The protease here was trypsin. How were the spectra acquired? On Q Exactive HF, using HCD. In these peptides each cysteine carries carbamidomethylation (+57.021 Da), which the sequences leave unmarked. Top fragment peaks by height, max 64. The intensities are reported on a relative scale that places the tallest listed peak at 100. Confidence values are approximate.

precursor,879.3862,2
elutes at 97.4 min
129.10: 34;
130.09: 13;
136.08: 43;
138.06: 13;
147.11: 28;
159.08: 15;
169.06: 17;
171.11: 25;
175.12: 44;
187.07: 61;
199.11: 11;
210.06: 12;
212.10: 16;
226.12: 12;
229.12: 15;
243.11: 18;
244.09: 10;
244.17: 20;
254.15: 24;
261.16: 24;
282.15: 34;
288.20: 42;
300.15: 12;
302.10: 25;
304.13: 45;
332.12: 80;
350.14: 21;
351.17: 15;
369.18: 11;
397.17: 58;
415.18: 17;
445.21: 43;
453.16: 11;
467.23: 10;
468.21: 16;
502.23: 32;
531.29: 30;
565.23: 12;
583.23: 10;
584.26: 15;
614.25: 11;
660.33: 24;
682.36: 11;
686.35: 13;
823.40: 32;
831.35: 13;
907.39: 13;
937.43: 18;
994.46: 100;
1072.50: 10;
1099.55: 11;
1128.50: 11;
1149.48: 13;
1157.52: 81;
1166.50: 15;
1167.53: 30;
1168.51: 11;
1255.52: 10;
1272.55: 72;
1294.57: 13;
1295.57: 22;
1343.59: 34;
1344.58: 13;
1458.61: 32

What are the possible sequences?
  EGLDADYGNYENEIR (99%)

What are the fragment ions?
[(994.46, "y8"), (1157.52, "y9"), (1272.55, "y10"), (187.07, "b2"), (397.17, "b4-H2O"), (175.12, "y1"), (136.08, "Y immonium"), (288.20, "y2"), (1343.59, "y11"), (282.15, "b3-H2O"), (823.40, "y6"), (1458.61, "y12"), (531.29, "y4"), (171.11, "int. GL"), (302.10, "int. DAD"), (660.33, "y5"), (350.14, "int. ADY"), (937.43, "y7"), (169.06, "b2-H2O"), (415.18, "b4"), (468.21, "b5-H2O"), (159.08, "a2"), (229.12, "int. LD"), (300.15, "b3"), (1255.52, "y10-NH3"), (244.09, "int. EN"), (583.23, "b6-H2O")]

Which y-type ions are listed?
y1, y2, y4, y5, y6, y7, y8, y9, y10, y11 and y12.

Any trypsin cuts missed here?
Missed sites: 0.

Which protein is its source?
DUF19 domain-containing protein (CELE_T19B10.2, Q22562, Caenorhabditis elegans), residues 38 to 52.